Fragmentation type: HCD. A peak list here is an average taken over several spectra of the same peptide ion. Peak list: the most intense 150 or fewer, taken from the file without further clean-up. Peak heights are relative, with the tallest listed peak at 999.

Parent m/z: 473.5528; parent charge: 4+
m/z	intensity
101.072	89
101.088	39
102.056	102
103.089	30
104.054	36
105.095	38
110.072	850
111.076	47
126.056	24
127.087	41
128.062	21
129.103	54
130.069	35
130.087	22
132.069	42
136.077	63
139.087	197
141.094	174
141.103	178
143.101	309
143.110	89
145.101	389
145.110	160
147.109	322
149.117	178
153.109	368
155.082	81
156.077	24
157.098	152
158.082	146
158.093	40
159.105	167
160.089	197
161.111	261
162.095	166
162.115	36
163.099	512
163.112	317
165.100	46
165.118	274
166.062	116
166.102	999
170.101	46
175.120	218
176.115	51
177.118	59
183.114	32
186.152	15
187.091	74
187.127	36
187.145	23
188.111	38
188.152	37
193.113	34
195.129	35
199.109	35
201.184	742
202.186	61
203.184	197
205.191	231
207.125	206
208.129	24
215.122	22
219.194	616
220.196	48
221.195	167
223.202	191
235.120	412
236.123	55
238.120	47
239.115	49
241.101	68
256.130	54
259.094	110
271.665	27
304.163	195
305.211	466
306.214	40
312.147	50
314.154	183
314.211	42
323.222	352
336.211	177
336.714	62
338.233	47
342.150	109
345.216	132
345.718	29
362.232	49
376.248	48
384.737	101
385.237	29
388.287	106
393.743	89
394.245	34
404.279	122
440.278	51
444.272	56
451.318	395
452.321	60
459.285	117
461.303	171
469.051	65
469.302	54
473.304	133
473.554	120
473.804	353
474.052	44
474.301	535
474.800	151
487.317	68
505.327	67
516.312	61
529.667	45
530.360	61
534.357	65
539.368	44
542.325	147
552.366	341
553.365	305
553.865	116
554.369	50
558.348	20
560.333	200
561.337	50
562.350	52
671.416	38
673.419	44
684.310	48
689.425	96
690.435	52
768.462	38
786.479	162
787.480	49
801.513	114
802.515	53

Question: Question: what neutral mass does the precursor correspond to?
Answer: The value is 1890.182 Da, the product of (m/z − 1.00728) and 4.

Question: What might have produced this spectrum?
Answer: [+304.2054]-PGTIK[+304.2054]PHTK[+304.2054]
How sure: 0.99

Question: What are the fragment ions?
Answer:
110.072	Imm-H
111.076	Imm-H M+1
305.211	tag ion
306.214	tag ion M+1
336.211	y3-18^2+
336.714	y3-18^2+ M+1
345.216	y3^2+
345.718	y3^2+ M+1
384.737	y4-18^2+
385.237	y4-18^2+ M+1
393.743	y4^2+
394.245	y4^2+ M+1
451.318	y1
452.321	y1 M+1
459.285	b2
469.051	prec-18^4+
469.302	prec-17^4+
473.554	prec^4+
534.357	y2-18
542.325	b3-18
552.366	y2
560.333	b3
561.337	b3 M+1
671.416	y3-18
673.419	b4
689.425	y3
690.435	y3 M+1
768.462	y4-18
786.479	y4
787.480	y4 M+1

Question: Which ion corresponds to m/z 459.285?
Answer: It is b2 at m/z 459.285: the first 2 residues (PG), charge 1+.